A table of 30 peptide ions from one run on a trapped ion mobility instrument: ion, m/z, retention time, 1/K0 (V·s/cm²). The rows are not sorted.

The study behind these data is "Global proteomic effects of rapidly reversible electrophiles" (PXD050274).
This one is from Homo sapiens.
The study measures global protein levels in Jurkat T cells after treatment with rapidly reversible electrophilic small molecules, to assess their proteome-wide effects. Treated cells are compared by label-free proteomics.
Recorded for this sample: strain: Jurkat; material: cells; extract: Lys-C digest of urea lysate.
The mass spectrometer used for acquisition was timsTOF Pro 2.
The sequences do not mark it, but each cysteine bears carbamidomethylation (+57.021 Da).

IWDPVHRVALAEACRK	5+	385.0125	26.9	0.735
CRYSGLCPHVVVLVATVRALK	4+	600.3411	35.8	0.916
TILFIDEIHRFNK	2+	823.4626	35.9	1.093
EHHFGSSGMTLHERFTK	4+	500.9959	20.6	0.826
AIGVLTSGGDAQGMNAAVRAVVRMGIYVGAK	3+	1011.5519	45.3	1.245
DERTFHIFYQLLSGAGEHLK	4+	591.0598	44.2	0.892
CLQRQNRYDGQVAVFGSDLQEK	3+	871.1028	27.7	0.992
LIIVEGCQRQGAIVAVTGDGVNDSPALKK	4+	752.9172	31.8	1.036
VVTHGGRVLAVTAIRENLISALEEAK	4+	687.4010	39.5	1.014
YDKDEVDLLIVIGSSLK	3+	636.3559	48.1	0.915
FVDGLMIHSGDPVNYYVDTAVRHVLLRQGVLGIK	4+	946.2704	46.1	1.131
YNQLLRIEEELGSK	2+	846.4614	36.1	1.098
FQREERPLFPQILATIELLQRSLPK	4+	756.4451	53.0	1.029
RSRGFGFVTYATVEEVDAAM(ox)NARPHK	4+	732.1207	31.1	1.001
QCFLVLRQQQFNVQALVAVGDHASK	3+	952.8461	40.0	1.165
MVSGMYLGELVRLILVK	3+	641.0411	55.0	0.929
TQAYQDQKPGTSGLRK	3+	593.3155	15.3	0.854
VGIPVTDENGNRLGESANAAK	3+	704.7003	25.5	0.921
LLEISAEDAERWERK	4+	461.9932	30.4	0.758
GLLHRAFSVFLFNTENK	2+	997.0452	39.1	1.210
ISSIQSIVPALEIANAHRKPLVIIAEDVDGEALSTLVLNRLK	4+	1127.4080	50.4	1.239
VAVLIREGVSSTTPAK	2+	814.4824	25.2	1.099
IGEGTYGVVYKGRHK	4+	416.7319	18.7	0.727
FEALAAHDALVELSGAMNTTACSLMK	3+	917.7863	48.2	1.173
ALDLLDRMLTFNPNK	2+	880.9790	44.9	1.138
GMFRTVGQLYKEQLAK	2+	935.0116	29.8	1.169
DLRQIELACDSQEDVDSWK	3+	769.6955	34.8	1.010
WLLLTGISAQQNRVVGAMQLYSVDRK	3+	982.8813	42.7	1.207
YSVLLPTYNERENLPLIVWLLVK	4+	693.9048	56.4	0.920
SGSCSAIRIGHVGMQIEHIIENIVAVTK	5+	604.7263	49.5	0.826